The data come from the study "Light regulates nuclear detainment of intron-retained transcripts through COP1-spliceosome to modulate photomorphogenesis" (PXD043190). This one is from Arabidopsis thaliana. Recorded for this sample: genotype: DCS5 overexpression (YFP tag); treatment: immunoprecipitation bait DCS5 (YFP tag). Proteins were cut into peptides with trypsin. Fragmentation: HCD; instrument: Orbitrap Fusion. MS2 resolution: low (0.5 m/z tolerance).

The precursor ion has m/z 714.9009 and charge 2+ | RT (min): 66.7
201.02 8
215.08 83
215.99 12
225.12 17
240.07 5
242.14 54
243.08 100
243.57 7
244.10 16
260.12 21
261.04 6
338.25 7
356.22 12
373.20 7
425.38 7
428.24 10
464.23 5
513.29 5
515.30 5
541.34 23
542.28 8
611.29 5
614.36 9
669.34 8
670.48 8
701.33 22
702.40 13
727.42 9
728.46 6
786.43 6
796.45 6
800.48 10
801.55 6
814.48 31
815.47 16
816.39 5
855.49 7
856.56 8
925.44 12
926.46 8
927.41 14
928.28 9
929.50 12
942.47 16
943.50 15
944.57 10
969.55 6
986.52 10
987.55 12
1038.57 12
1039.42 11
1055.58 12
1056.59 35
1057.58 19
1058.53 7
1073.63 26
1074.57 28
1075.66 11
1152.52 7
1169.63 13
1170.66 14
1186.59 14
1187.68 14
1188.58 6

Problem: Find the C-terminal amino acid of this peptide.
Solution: Leucine or isoleucine [L/I].

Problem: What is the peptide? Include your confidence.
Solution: ELLSGEKEGLLQL
Reliability: very likely, 90%
Alternatives: EILSGEKEGLLQL - long shot, 10%
I/L variants: identical fragment masses.

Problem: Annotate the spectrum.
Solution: 215.08 is a2; 225.12 is b2-H2O; 242.14 is y2-H2O; 243.08 is b2; 260.12 is y2; 338.25 is b3-H2O; 356.22 is b3; 373.20 is y3; 611.29 is b6-H2O; 800.48 is y7; 801.55 is y7 13C; 925.44 is b9-H2O; 929.50 is y8; 943.50 is b9; 944.57 is b9 13C; 969.55 is y9-NH3; 986.52 is y9; 1038.57 is b10-H2O; 1055.58 is y10-H2O; 1056.59 is b10; 1057.58 is b10 13C; 1073.63 is y10; 1152.52 is b11-NH3; 1169.63 is b11; 1186.59 is y11

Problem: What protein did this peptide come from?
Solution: L-ascorbate peroxidase 1, cytosolic (APX1, Q05431), residues 193 to 205 (not unique: other genes encoding it, 3).

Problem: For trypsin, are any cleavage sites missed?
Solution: 1 missed: after K7.